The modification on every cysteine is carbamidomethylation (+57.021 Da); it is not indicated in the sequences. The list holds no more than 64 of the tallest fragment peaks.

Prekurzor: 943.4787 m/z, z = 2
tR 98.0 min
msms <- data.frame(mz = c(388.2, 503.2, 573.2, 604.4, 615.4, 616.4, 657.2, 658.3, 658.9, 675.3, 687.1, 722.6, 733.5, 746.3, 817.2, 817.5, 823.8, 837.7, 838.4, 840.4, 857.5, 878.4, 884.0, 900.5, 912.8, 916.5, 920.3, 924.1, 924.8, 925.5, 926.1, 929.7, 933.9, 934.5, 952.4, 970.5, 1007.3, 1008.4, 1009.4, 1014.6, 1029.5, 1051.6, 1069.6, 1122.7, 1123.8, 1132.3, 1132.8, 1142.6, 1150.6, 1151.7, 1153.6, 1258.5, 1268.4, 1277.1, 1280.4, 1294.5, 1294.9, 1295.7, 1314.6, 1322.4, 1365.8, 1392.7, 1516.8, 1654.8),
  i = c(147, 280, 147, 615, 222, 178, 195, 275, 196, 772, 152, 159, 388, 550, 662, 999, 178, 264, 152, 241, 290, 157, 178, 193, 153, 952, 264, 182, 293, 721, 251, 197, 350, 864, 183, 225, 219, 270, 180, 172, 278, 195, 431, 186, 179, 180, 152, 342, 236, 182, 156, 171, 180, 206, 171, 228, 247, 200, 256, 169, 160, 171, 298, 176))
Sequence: QGAISDGDLIVAAATGVDGR [secure]
Modified residues: none
Molecular formula: C78H132N24O30
Mass error: -6.0 ppm
Explained intensity: 46%
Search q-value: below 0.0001
Protein: Endonuclease/exonuclease/phosphatase domain-containing protein (AB1Y20_021290, A0AB34JLM5)
Species: Prymnesium parvum
Order taken from the database: Q1-I4, S5-D6, G7-D8, G16-D18, G19-R20
Interpreted peaks:
503.2	y5
604.4	y6
675.3	y7
746.3	y8
817.5	y9
916.5	y10
1029.5	y11
1142.6	y12
1314.6	y14
1516.8	y16
857.5	b9
970.5	b10
1069.6	b11
1654.8	b18
657.2	y7-H2O
840.4	b9-NH3
952.4	b10-H2O
1051.6	b11-H2O
658.3	y7-NH3 or y14²⁺
934.5	precursor-H2O²⁺

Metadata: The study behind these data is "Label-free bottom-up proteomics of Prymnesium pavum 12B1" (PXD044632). The specimen is from Prymnesium parvum. Conditions of this sample: strain: 12B1; material: lyophilized cell pellet; extract: tryptic peptides (urea/SDS lysate). Proteolysis: trypsin. Acquired on Orbitrap Fusion with CID. Low-resolution MS/MS; allow 0.5 m/z on fragment masses.